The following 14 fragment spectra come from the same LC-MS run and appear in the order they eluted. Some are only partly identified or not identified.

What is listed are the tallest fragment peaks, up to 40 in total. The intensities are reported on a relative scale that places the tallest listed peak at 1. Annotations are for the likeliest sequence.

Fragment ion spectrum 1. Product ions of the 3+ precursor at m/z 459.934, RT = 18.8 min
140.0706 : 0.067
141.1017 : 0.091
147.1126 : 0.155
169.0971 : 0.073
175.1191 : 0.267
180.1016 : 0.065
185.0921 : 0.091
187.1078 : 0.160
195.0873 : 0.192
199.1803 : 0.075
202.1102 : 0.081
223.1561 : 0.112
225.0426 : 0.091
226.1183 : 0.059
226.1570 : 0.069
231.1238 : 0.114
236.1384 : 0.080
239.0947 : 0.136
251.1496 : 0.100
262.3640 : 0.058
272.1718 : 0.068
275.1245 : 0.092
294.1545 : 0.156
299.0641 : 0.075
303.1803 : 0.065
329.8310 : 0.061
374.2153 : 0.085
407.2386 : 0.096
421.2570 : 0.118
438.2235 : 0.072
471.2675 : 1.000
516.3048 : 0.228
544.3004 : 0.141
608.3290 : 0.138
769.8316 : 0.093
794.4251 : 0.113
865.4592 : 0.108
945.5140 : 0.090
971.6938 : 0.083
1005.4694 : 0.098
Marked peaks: 175.1191 is y1, 199.1803 is a2, 236.1384 is y4++, 294.1545 is HGV internal, 303.1803 is y2, 374.2153 is y3, 407.2386 is IHGV internal, 421.2570 is b4, 471.2675 is y4, 608.3290 is y5
Rank 1: IIHGVLHHPAQR [0.95]
Bonds covered: 6 of 11; From protein: ATP-dependent RNA helicase DDX42 (MMYC01_200648, A0A175WGF8); Protein positions: 508-519; Taxon: Madurella mycetomatis

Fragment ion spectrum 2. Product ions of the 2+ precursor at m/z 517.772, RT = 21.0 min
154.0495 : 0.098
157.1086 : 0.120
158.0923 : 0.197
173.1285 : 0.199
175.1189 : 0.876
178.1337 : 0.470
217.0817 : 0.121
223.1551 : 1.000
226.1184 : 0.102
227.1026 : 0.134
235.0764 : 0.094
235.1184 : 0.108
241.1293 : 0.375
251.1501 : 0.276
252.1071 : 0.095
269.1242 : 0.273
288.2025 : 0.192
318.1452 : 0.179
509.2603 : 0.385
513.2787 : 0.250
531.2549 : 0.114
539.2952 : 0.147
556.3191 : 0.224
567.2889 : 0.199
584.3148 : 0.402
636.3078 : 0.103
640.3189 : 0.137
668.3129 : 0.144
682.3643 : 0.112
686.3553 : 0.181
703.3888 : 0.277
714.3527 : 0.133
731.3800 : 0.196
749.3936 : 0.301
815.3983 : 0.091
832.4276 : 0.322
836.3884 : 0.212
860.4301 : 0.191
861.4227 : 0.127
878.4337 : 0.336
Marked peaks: 157.1086 is y1-H2O, 158.0923 is y1-NH3, 175.1189 is y1, 509.2603 is p-NH3++, 513.2787 is b5, 556.3191 is a6, 567.2889 is b6-NH3, 584.3148 is b6, 703.3888 is a7, 714.3527 is b7-NH3, 731.3800 is b7, 832.4276 is a8, 860.4301 is b8
Rank 1: ADAVRAFER [0.55] or RFGVEEAAR [0.10]
Different peptides fit this precursor.

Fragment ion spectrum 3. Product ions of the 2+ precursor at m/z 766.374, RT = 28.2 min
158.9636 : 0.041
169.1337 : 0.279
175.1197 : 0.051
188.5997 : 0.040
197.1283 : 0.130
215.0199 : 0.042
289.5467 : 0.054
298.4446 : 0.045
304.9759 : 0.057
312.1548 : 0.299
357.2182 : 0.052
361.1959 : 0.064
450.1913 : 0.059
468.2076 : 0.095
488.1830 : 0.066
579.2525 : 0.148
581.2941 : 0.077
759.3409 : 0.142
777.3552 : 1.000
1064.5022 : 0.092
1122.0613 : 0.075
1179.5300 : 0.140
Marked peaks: 169.1337 is VP-CO internal, 197.1283 is VP internal, 312.1548 is PVD internal, 579.2525 is y6, 759.3409 is y8-H2O, 777.3552 is y8, 1064.5022 is y11, 1179.5300 is y12
Rank 1: GVPVDSSIPTGGC[+57.0215]GTK [0.90]
Bonds covered: 4 of 15; From protein: GTP cyclohydrolase II (MMYC01_209692, A0A175VRY5); Protein positions: 107-122; Taxon: Madurella mycetomatis

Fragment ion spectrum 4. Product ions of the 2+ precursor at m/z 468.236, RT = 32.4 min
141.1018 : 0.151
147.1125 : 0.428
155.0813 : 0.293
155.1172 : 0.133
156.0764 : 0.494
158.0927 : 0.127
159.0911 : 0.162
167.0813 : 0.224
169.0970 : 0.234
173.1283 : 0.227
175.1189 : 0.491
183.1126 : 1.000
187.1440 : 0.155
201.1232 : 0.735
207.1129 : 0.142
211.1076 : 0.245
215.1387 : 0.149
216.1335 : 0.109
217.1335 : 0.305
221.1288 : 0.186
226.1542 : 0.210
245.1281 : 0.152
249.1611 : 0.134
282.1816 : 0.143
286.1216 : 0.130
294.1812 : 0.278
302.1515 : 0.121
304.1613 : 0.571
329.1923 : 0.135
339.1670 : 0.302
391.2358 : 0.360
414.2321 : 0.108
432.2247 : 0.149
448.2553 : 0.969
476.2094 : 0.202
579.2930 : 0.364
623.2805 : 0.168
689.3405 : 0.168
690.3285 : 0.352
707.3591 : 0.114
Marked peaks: 147.1125 is y1, 201.1232 is a2, 211.1076 is b2-H2O, 286.1216 is MGP internal, 294.1812 is y2, 302.1515 is GPF internal, 339.1670 is b3-H2O, 391.2358 is y3, 448.2553 is y4, 579.2930 is y5, 690.3285 is y6-NH3, 707.3591 is y6
Rank 1: EVQMGPFK [0.99]
Bonds covered: 6 of 7; From protein: Cullin-associated NEDD8-dissociated protein 1, C-terminal part (MMYC01_205763, A0A175W2L0); Protein positions: 1177-1184; Taxon: Madurella mycetomatis

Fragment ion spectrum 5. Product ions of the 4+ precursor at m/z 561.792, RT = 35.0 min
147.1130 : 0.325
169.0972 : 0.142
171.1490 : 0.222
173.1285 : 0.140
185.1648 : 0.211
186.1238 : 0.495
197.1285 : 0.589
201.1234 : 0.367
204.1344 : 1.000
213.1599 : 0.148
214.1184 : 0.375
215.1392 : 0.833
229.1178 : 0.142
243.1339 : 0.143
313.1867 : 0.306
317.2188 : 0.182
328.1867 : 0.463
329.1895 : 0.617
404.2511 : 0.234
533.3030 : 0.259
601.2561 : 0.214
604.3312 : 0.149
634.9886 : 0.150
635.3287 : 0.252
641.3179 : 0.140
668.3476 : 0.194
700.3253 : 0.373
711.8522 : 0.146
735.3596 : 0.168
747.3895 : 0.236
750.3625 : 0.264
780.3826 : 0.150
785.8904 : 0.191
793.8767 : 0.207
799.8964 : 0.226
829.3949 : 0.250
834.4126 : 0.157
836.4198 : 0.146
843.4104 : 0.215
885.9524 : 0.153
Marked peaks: 147.1130 is y1, 186.1238 is y2-H2O, 204.1344 is y2, 215.1392 is a2, 243.1339 is b2, 317.2188 is y3, 404.2511 is y4, 604.3312 is y6, 634.9886 is y18+++, 635.3287 is y18+++ iso1, 711.8522 is b13-H2O++, 836.4198 is y16-NH3++
Rank 1: EIVVDRDDGIRDGVTAESLGK [0.90]
Bonds covered: 7 of 20; From protein: acetyl-CoA C-acyltransferase (MMYC01_206768, A0A175VUY0); Protein positions: 236-256; Taxon: Madurella mycetomatis

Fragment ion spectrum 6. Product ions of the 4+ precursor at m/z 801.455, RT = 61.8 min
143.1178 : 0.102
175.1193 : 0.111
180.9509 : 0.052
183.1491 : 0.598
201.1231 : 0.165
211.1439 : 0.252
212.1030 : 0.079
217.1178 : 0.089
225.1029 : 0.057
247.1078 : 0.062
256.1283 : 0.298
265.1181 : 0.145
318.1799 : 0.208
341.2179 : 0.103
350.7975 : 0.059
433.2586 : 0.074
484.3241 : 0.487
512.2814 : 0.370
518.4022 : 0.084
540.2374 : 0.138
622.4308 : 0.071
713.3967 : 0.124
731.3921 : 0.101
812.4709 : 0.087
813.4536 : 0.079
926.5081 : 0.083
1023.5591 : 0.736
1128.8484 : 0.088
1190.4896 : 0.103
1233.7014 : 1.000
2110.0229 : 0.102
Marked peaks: -
Rank 1: no peptide assigned

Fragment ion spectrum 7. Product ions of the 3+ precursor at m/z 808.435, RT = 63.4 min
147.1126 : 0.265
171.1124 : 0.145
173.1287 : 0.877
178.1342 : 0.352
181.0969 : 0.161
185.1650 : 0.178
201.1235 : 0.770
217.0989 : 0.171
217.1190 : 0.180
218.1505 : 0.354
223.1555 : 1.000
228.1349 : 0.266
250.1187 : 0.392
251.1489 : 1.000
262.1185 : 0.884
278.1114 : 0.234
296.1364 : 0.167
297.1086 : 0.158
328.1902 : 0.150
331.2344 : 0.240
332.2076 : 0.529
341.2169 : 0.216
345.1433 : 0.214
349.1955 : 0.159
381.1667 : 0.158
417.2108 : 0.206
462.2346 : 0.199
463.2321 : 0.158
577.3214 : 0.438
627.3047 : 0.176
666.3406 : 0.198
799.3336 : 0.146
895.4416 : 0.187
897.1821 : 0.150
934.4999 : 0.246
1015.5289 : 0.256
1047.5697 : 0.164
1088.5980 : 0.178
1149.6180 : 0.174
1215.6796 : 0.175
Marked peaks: 147.1126 is y1, 201.1235 is y2-NH3, 218.1505 is y2, 223.1555 is a2, 228.1349 is VGA internal, 251.1489 is b2, 331.2344 is y3, 332.2076 is b3-H2O, 341.2169 is LVGA internal, 934.4999 is b9, 1047.5697 is b10, 1088.5980 is y10
Rank 1: HLVGAVLDELC[+57.0215]KQENSSLVLAK [0.90]
Bonds covered: 7 of 21; From protein: S-methyl-5'-thioadenosine phosphorylase (MMYC01_200030, A0A150ASM9); Protein positions: 250-271; Taxon: Madurella mycetomatis

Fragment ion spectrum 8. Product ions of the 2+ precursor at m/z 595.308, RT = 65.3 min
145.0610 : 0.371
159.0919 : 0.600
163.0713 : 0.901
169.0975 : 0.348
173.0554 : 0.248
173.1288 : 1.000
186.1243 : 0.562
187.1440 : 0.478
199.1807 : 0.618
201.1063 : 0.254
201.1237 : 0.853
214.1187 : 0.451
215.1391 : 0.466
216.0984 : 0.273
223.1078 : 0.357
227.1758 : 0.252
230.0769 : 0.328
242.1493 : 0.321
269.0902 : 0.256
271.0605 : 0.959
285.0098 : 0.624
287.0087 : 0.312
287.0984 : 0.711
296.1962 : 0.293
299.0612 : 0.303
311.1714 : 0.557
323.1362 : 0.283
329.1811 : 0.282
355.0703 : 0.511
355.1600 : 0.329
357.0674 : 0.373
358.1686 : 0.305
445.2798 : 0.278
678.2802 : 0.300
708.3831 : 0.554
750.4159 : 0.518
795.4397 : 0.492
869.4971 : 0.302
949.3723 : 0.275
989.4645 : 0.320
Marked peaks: -
Rank 1: unknown

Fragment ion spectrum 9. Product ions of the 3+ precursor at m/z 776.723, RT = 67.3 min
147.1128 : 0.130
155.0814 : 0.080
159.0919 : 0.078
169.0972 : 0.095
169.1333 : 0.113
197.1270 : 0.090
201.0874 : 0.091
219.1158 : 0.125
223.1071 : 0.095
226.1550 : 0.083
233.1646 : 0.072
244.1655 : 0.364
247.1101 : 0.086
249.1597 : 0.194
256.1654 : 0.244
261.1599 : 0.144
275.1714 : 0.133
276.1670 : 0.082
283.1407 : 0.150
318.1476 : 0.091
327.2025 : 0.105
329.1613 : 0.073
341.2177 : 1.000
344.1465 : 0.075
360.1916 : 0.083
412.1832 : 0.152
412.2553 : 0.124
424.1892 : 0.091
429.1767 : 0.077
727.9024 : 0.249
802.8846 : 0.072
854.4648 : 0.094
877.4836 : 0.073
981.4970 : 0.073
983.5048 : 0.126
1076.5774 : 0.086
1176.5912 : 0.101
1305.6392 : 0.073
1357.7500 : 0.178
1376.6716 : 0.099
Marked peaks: 147.1128 is y1, 155.0814 is GP internal, 159.0919 is imm(W), 169.0972 is AP internal, 226.1550 is y2-H2O, 244.1655 is y2, 256.1654 is b3, 283.1407 is PGQ internal, 327.2025 is b4, 341.2177 is y3, 344.1465 is EDV internal, 412.1832 is PGQE internal, 412.2553 is y4, 854.4648 is y8, 983.5048 is y9
Rank 1: AAIAWGPGQELSYEDVEVAPPK with an M+1 precursor [0.90]
Bonds covered: 8 of 21

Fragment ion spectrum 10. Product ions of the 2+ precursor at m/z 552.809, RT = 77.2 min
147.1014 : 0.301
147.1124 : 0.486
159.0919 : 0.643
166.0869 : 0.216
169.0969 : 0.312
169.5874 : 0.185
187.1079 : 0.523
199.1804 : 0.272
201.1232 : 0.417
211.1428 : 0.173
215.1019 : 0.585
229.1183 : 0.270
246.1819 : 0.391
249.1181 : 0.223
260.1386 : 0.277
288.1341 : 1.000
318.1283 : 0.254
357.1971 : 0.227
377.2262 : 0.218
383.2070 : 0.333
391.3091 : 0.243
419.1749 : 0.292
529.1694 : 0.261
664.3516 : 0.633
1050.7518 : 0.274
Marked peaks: 147.1124 is y1, 159.0919 is imm(W), 187.1079 is a2, 215.1019 is b2, 246.1819 is y2, 377.2262 is y3, 419.1749 is TWM internal, 664.3516 is y5
Rank 1: VDLLTWMVK [0.85]
Bonds covered: 5 of 8; From protein: Cystathionine beta-synthase (MMYC01_203198, A0A175VUM0); Protein positions: 523-531; Taxon: Madurella mycetomatis

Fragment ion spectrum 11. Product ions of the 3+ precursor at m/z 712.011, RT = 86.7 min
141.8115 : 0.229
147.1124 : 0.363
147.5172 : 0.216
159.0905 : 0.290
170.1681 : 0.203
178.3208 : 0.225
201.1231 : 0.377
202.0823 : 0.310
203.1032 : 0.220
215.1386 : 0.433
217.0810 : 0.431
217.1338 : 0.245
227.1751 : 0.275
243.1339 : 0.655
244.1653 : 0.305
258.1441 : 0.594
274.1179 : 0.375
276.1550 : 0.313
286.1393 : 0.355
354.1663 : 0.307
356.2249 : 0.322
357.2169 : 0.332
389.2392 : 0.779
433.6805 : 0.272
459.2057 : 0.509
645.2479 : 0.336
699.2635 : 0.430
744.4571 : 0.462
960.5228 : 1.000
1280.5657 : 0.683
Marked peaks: 147.1124 is y1, 202.0823 is b2, 258.1441 is y2-H2O, 276.1550 is y2, 286.1393 is DAV internal, 389.2392 is y3, 459.2057 is SELE internal, 645.2479 is b6, 699.2635 is b7-NH3, 744.4571 is y6, 960.5228 is y8
Rank 1: SNQEADAVDLMSELEIIEK [0.90]
Bonds covered: 7 of 18; From protein: 26S proteasome regulatory subunit RPN1 (MMYC01_205928, A0A175W377); Protein positions: 207-225; Taxon: Madurella mycetomatis

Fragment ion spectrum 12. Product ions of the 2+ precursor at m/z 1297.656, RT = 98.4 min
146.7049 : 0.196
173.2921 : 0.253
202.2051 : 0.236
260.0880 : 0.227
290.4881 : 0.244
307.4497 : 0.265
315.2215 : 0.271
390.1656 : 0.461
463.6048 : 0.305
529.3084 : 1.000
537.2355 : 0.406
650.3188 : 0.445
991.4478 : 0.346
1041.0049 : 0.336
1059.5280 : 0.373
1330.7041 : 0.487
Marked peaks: 260.0880 is b3, 390.1656 is PYE internal, 529.3084 is y5, 537.2355 is PYEF internal, 650.3188 is PYEFL internal, 1059.5280 is y11, 1330.7041 is y14
Rank 1: SGDEIPYEFLIVATGSTVADGLPSR [0.60]

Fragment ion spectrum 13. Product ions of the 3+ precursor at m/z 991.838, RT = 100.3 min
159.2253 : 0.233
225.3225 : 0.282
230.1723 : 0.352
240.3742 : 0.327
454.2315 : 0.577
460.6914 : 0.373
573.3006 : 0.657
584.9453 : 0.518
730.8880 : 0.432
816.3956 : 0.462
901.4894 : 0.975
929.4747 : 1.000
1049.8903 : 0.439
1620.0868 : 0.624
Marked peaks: 454.2315 is PLEN internal, 573.3006 is b5, 816.3956 is b7, 901.4894 is a8, 929.4747 is b8
Rank 1: RSTLDWGIPLENLPVVSWDDFVAESK [0.60]

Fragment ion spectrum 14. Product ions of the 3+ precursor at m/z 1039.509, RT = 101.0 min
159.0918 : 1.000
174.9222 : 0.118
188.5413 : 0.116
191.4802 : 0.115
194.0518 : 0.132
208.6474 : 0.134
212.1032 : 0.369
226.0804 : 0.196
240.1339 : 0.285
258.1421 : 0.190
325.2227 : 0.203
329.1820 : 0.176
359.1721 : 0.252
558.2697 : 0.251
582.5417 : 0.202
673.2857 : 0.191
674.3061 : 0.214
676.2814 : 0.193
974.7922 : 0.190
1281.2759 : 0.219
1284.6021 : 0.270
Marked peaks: -
Rank 1: unidentified

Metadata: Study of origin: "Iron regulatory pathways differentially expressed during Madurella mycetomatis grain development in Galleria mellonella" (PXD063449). Organism of origin: Madurella mycetomatis. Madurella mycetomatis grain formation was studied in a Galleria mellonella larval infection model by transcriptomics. Protein cleavage by trypsin. How were the spectra acquired? On Q Exactive, using HCD.